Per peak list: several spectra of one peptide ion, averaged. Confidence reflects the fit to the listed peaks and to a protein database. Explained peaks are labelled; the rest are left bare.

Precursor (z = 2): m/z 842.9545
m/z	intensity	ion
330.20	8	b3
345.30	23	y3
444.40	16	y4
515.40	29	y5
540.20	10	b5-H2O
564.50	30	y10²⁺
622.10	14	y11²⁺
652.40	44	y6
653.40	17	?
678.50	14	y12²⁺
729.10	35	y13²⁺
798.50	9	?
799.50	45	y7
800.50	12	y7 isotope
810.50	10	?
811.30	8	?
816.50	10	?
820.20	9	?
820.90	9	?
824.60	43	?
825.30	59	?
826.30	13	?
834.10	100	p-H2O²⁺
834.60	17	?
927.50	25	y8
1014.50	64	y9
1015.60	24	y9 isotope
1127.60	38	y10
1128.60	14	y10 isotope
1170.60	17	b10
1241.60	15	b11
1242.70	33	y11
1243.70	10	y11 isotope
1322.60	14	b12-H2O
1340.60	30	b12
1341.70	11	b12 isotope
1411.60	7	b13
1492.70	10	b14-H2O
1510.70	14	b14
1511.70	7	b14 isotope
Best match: EVTLDLSQFHAVAVR
Assignment confidence: 99%
PTMs: none
Theoretical neutral mass: 1683.8944 Da
From protein: Sulfhydryl oxidase 1 (Qsox1, Q6IUU3)
Location: 205-219
Taxon: Rattus norvegicus

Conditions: Source organism: Rattus norvegicus. Fragmentation | CID. Fragments were measured at unit resolution, so match them within 0.5 m/z.